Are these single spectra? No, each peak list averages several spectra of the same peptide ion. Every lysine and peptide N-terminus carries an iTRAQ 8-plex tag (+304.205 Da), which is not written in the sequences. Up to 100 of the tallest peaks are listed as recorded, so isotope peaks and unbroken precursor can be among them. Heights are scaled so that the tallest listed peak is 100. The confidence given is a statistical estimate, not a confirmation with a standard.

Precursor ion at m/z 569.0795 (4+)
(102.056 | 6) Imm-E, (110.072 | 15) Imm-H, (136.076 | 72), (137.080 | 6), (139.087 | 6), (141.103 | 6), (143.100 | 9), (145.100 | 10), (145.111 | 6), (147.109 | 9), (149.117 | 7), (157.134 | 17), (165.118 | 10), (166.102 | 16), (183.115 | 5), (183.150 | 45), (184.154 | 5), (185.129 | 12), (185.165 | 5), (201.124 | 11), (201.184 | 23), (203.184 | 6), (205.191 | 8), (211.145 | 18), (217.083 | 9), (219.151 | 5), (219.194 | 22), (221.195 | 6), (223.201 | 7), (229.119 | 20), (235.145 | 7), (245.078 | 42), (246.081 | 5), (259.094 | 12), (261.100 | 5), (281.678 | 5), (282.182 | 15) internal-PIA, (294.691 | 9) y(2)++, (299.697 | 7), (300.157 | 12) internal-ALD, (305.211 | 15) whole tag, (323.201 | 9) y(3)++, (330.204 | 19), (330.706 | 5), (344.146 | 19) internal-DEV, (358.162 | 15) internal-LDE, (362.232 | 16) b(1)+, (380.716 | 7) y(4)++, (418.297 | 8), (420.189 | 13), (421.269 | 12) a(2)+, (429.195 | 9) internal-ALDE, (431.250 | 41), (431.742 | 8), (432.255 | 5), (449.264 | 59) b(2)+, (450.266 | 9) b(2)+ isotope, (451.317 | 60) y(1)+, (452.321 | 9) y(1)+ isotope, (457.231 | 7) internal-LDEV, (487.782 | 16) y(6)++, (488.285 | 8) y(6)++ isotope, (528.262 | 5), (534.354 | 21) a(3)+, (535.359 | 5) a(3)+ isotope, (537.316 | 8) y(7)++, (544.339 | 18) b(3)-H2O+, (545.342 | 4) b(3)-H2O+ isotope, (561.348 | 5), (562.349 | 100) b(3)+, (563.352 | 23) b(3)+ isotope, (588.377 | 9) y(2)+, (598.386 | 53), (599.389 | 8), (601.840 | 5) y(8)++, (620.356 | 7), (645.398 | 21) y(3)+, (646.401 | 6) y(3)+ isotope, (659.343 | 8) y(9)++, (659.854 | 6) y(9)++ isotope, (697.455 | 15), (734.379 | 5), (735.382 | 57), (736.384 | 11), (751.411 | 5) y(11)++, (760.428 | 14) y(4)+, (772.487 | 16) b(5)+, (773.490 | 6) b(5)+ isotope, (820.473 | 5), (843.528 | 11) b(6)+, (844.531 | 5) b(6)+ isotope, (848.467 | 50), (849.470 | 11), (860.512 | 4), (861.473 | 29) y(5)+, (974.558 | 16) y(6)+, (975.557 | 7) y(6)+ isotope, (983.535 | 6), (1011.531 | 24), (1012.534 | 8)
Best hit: GSLPIALDEVITDGHK (99%)
PTMs: only the fixed ones; Monoisotopic mass: 2272.2888 Da; Backbone bonds with an ion: 14 of 15; From protein: Bifunctional aldehyde-alcohol dehydrogenase AdhE (adhE, P0A9Q7); Protein positions: 465-480; Taxon: Escherichia coli; Order taken from the database: P4-I5

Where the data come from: Sample from Escherichia coli. Fragmentation mode: HCD.